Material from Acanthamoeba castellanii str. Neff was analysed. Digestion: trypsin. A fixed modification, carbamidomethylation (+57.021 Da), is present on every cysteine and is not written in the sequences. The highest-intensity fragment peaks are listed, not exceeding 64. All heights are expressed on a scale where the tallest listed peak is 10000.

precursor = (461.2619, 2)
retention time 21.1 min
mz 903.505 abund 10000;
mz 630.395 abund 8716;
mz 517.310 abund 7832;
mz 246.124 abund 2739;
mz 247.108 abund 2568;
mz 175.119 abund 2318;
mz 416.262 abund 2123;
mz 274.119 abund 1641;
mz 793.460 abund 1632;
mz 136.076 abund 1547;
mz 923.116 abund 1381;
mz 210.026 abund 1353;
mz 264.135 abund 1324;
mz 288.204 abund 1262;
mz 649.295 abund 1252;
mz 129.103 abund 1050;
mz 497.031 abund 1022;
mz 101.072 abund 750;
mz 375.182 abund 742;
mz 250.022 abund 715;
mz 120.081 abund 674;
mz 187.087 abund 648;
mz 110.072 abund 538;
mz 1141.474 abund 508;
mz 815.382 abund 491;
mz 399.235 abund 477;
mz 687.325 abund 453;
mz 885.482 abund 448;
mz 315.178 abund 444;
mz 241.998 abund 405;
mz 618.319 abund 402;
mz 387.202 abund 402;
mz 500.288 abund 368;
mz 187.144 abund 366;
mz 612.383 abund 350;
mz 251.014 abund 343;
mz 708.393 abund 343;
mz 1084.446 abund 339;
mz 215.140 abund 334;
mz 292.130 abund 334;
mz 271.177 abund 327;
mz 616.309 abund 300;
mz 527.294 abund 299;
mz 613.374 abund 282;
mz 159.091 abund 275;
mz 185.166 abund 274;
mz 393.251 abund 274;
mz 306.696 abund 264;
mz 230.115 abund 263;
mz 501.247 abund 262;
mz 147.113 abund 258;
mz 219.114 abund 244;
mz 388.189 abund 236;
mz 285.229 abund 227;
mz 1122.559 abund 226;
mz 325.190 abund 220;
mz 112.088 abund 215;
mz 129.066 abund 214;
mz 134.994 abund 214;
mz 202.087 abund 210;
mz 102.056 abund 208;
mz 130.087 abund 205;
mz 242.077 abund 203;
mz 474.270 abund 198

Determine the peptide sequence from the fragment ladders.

A neutral mass of 920.509 Da follows from the precursor at m/z 461.2619 with charge 2+.

y ladder (C-terminus first), start = water + proton (19.018):
y1 175.119: +156.101 = R
y2 288.204: +113.085 = L/I
y3 416.262: +128.058 = Q
y4 517.310: +101.048 = T
y5 630.395: +113.085 = L/I
y6 793.460: +163.065 = Y
From the final y ion to the full peptide (MH+): 128.06 = Q

Spectrum assigned to QYLTQLR (calc. 920.508 Da). Caveat: nothing in these steps tells L from I.

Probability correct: 99%
Peak annotations:
175.12  y1
288.20  y2
416.26  y3
517.31  y4
630.40  y5
793.46  y6
292.13  b2
271.18  y2-17
399.24  y3-17
500.29  y4-17
612.38  y5-18
613.37  y5-17
306.70  y5-18^2+
274.12  b2-18
387.20  b3-18
388.19  b3-17
616.31  b5-18
101.07  a1
264.14  a2
187.14  LT-28 internal
215.14  LT internal
230.12  TQ internal
112.09  imm. R-17
136.08  imm. Y